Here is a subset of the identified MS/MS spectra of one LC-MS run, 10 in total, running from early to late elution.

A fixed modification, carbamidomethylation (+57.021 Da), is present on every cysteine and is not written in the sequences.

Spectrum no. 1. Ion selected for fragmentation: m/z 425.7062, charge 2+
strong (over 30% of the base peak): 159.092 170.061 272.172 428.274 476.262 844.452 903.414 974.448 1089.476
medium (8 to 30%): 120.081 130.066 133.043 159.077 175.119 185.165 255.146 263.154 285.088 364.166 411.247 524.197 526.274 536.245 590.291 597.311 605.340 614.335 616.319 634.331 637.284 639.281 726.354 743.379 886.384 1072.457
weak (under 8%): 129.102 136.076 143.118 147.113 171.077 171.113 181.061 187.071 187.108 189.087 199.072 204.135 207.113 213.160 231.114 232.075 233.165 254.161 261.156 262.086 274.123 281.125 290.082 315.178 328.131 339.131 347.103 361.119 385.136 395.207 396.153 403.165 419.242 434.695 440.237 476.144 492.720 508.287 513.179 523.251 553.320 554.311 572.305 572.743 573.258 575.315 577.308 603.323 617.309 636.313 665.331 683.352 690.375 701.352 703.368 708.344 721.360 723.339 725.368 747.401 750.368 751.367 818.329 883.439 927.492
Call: ESGTGFPR, probability 0.99
Identified fragments: 120.081: imm F, 175.119: y1, 189.087: a2, 199.072: b2-H2O, 254.161: y2-H2O, 255.146: y2-NH3, 272.172: y2, 419.242: y3, 476.262: y4, 577.308: y5, 616.319: y6-H2O, 617.309: y6-NH3, 634.331: y6, 721.360: y7
Probably mixed in: VILCCGK, 2+, precursor 425.22. Ions: 147.113: y1, 204.135: y2, 213.160: b2, 364.166: y3, 524.197: y4, 637.284: y5, 750.368: y6

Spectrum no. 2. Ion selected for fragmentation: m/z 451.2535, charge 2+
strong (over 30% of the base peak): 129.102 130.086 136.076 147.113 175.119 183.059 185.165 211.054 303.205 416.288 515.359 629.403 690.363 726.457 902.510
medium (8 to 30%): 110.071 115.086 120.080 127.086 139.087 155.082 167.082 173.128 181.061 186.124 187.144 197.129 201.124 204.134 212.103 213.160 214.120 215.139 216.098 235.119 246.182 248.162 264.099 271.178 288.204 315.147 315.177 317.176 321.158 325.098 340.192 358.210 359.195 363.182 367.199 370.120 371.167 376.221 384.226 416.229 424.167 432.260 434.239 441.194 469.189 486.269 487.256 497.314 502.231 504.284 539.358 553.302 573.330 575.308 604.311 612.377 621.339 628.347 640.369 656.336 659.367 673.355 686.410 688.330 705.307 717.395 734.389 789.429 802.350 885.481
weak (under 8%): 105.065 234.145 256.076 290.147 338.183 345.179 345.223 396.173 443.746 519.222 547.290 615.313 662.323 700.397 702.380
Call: SQLPLESK, probability 0.90
Identified fragments: 129.102: y1-H2O, 130.086: y1-NH3, 147.113: y1, 216.098: b2, 234.145: y2, 345.179: y3-H2O, 573.330: y5, 686.410: y6

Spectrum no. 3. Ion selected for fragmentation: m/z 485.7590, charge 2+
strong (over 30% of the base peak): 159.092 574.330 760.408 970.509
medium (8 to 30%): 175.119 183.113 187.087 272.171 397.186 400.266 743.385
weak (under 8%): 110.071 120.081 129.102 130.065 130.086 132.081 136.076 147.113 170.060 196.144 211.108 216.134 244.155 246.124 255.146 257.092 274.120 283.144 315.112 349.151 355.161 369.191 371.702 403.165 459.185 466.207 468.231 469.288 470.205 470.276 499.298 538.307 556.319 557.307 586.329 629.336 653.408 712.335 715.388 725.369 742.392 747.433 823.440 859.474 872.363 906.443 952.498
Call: (pyro)-QVWSSKPR, probability 0.99
Identified fragments: 159.092: imm W, 175.119: y1, 183.113: a2, 211.108: b2, 216.134: SK internal, 244.155: y4^2, 246.124: WS-CO internal, 255.146: y2-NH3, 272.171: y2, 274.120: WS internal, 369.191: a3, 371.702: y6-H2O^2, 397.186: b3, 400.266: y3, 466.207: b4-H2O, 469.288: y4-H2O, 470.276: y4-NH3, 556.319: y5-H2O, 557.307: y5-NH3, 574.330: y5, 742.392: y6-H2O, 743.385: y6-NH3, 760.408: y6, 859.474: y7, 970.509: parent

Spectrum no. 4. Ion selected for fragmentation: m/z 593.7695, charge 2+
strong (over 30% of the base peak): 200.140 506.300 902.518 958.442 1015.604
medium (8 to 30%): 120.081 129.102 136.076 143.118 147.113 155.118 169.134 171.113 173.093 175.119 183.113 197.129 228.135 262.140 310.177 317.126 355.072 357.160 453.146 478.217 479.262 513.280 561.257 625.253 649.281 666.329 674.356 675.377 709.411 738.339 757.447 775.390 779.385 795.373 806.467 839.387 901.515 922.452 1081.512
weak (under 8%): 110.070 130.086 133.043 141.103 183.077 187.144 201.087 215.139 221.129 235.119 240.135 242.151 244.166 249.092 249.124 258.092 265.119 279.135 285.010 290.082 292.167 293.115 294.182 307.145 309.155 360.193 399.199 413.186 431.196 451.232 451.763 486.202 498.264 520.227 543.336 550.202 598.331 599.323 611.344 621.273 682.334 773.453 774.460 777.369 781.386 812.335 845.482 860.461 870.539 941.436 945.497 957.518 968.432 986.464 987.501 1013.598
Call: EAFTLM(ox)TDDK, probability 0.90
Identified fragments: 120.081: imm F, 129.102: y1-H2O, 130.086: y1-NH3, 147.113: y1, 173.093: a2, 183.077: b2-H2O, 201.087: b2, 262.140: y2, 431.196: b4-H2O, 478.217: y4, 561.257: y5-CH4SO, 625.253: y5, 738.339: y6, 775.390: y7-CH4SO, 839.387: y7, 922.452: y8-CH4SO, 968.432: y8-H2O, 986.464: y8
Probably mixed in: NIYECPVYK, 2+, precursor 593.28. Ions: 228.135: b2, 310.177: y2, 506.300: y4, 666.329: y5, 795.373: y6, 958.442: y7

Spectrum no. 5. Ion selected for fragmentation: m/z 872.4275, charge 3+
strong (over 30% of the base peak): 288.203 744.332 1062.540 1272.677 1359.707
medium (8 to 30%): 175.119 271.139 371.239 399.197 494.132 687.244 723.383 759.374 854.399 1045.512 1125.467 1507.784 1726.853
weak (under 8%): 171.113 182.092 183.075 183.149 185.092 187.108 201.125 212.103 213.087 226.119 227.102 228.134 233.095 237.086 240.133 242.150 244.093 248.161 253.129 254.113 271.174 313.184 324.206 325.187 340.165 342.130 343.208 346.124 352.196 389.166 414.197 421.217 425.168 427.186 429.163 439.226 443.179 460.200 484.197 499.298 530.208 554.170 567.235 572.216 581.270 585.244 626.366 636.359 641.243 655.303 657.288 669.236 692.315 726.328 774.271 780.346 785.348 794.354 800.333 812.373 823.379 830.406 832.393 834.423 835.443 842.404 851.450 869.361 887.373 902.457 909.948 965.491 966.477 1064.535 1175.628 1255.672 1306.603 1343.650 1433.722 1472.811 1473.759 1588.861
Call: QAAVSPEDTEDLSPLPNQSHQPVR, probability 0.99
Identified fragments: 171.113: AV internal, 175.119: y1, 182.092: b2-H2O, 183.075: b2-NH3, 185.092: SP internal, 187.108: VS internal, 201.125: LS internal, 212.103: PN internal, 226.119: QP internal, 227.102: PE internal, 242.150: AAV internal, 253.129: b3-H2O, 254.113: b3-NH3, 271.139: b3, 325.187: LPN internal, 342.130: PED internal, 346.124: EDT internal, 352.196: b4-H2O, 371.239: y3, 429.163: SPED internal, 439.226: b5-H2O, 443.179: PEDT internal, 499.298: y4, 572.216: PEDTE internal, 636.359: y5, 687.244: PEDTED internal, 723.383: y6, 780.346: b8-H2O, 834.423: y7-NH3, 851.450: y7, 965.491: y8, 1045.512: y9-NH3, 1062.540: y9, 1125.467: b11-H2O, 1175.628: y10, 1272.677: y11, 1359.707: y12

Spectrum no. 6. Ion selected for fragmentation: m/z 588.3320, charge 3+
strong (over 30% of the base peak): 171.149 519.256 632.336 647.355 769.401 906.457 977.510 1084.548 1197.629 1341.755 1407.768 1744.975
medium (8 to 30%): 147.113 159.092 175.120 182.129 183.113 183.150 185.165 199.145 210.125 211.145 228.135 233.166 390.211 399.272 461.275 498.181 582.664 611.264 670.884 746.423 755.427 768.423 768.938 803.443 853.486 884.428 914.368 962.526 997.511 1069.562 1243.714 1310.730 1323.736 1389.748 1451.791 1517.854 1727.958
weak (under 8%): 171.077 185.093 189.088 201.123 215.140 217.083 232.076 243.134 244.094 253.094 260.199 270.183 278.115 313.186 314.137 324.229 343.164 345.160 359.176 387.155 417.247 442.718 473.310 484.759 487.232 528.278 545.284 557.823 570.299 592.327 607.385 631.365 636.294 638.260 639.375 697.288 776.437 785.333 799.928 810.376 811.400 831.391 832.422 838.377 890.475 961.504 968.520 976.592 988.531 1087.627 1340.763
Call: QVKPLLSLDHIESQR, probability 0.99
Identified fragments: 175.120: y1, 210.125: b2-H2O, 228.135: b2, 324.229: PLL internal, 390.211: y3, 442.718: y7^2, 519.256: y4, 557.823: b10-NH3^2, 582.664: parent-NH3^3, 632.336: y5, 639.375: PLLSLD internal, 647.355: y11-NH3^2, 769.401: y6, 884.428: y7, 976.592: b9-H2O, 997.511: y8, 1084.548: y9, 1197.629: y10, 1310.730: y11, 1389.748: y12-H2O, 1407.768: y12, 1517.854: y13-H2O
Probably mixed in: MNHDICTSGVWSNIK, 3+, precursor 587.94. Ions: 147.113: y1, 260.199: y2, 461.275: y4, 498.181: b4, 611.264: b5, 746.423: y6, 803.443: y7, 890.475: y8

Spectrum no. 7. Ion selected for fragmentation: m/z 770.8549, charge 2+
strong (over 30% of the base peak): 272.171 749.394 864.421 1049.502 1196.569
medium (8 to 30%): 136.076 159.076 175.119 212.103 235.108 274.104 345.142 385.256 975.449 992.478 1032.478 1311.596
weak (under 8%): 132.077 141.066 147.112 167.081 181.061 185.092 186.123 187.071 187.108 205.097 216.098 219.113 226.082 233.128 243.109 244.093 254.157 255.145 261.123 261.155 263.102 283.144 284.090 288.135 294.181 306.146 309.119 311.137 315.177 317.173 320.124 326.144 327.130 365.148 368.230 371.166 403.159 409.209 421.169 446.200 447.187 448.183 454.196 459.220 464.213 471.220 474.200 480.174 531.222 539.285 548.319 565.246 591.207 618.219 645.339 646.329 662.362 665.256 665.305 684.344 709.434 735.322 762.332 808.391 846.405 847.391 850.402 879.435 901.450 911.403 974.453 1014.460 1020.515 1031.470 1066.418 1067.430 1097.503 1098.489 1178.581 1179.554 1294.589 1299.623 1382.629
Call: ASADFGQDSNYLPR, probability 0.99
Identified fragments: 136.076: imm Y, 141.066: b2-H2O, 159.076: b2, 175.119: y1, 187.071: AD internal, 205.097: FG internal, 212.103: b3-H2O, 216.098: QD-CO internal, 235.108: DF-CO internal, 244.093: QD internal, 255.145: y2-NH3, 263.102: DF internal, 272.171: y2, 274.104: SAD internal, 320.124: DFG internal, 327.130: b4-H2O, 345.142: b4, 365.148: SNY internal, 368.230: y3-NH3, 385.256: y3, 421.169: SADF internal, 448.183: DFGQ internal, 474.200: b5-H2O, 480.174: DSNY internal, 531.222: b6-H2O, 548.319: y4, 645.339: y5-NH3, 662.362: y5, 749.394: y6, 846.405: y7-H2O, 847.391: y7-NH3, 864.421: y7, 975.449: y8-NH3, 992.478: y8, 1032.478: y9-NH3, 1049.502: y9, 1196.569: y10, 1311.596: y11, 1382.629: y12

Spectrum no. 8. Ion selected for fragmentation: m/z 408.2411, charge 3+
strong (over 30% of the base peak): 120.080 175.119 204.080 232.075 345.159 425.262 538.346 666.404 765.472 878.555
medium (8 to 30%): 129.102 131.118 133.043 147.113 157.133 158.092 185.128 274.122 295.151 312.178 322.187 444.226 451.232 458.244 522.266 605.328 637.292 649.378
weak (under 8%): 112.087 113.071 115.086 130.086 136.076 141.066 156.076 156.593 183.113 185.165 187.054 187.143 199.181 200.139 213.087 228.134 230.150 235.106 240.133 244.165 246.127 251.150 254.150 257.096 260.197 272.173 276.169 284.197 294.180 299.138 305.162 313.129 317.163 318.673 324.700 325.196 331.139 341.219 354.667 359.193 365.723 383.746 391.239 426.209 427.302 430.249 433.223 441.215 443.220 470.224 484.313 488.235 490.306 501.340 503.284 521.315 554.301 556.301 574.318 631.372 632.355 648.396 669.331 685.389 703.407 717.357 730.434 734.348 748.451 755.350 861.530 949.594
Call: ICAIVQLLHR, probability 0.99
Identified fragments: 112.087: imm R-NH3, 133.043: imm C(cam), 156.593: y2^2, 157.133: AI-CO internal, 158.092: y1-NH3, 175.119: y1, 185.128: AI internal, 200.139: VQ-CO internal, 204.080: CA-CO internal, 228.134: VQ internal, 232.075: CA internal, 246.127: a2, 251.150: LH internal, 274.122: b2, 284.197: AIV internal, 295.151: y2-NH3, 312.178: y2, 317.163: a3, 325.196: y5-NH3^2, 341.219: IVQ internal, 345.159: b3, 425.262: y3, 430.249: a4, 444.226: CAIV internal, 458.244: b4, 521.315: y4-NH3, 538.346: y4, 649.378: y5-NH3, 666.404: y5, 748.451: y6-NH3, 765.472: y6, 861.530: y7-NH3, 878.555: y7, 949.594: y8

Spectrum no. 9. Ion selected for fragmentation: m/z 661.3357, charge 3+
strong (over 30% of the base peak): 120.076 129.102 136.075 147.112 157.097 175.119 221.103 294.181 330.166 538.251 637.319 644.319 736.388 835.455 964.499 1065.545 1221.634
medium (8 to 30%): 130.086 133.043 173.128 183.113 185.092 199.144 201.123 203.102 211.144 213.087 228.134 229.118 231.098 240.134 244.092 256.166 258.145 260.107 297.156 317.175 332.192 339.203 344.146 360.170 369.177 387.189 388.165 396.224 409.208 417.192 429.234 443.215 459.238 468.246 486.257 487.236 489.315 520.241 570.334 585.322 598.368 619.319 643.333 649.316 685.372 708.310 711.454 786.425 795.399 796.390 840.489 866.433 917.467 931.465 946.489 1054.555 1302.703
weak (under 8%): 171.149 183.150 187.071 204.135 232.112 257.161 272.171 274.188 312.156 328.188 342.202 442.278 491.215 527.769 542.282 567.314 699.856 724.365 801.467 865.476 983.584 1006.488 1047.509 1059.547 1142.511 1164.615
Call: GAIDQVASSVHMTWVQPR, probability 0.90
Identified fragments: 175.119: y1, 272.171: y2, 459.238: y7^2, 527.769: y8^2, 637.319: b7-H2O, 649.316: b13^2, 685.372: y5, 699.856: y12^2, 724.365: b8-H2O, 786.425: y6, 917.467: y7, 1047.509: b11-H2O, 1065.545: b11
Probably mixed in: VGVTEVVVEDFK, 2+, precursor 660.86. Ions: 147.112: y1, 157.097: b2, 256.166: b3, 294.181: y2, 409.208: y3, 486.257: b5, 538.251: y4, 585.322: b6, 736.388: y6, 835.455: y7, 964.499: y8, 1164.615: y10, 1221.634: y11

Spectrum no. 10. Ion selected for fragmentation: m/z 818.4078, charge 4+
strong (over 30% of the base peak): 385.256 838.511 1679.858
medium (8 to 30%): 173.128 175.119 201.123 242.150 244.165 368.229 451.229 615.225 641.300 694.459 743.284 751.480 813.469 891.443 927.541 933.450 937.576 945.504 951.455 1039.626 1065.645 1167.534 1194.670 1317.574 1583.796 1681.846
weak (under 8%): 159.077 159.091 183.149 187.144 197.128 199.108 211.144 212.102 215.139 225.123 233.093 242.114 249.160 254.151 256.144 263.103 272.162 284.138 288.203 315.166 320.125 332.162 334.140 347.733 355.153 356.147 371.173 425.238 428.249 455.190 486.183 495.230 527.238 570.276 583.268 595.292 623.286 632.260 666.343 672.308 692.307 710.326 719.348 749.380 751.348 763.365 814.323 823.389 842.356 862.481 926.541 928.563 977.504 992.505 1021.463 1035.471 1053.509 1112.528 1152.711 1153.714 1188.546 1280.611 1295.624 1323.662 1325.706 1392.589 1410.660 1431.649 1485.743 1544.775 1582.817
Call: TVMYSQLQPWSAAGAPPCMEQVSGPLVPLR, probability 0.99
Identified fragments: 159.077: SA internal, 159.091: imm W, 173.128: a2, 175.119: y1, 183.149: PL-CO internal, 197.128: VP internal, 201.123: b2, 211.144: PL internal, 242.114: SGP internal, 242.150: QL internal, 256.144: PW-CO internal, 284.138: PW internal, 288.203: y2, 315.166: QVS internal, 332.162: b3, 347.733: y6^2, 368.229: y3-NH3, 371.173: PWS internal, 385.256: y3, 486.183: PPCM internal, 495.230: b4, 615.225: PPCME internal, 692.307: b6-H2O, 694.459: y6, 710.326: b6, 743.284: PPCMEQ internal, 751.480: y7, 823.389: b7, 838.511: y8, 933.450: b8-H2O, 937.576: y9, 951.455: b8, 1065.645: y10, 1194.670: y11, 1325.706: y12, 1485.743: y13, 1582.817: y14, 1679.858: y15

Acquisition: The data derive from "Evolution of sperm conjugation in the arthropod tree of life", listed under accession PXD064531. Spermatostyles microdissected from seminal vesicles, sperm removed, solubilised in Laemmli buffer, separated by SDS-PAGE into 4 slices, in-gel trypsin digestion; nanoLC C18 90 min gradient on Orbitrap Fusion Lumos, data-dependent top-20 CID MS/MS. Peptides were produced with trypsin as the protease. Spectra were acquired on Orbitrap Fusion Lumos.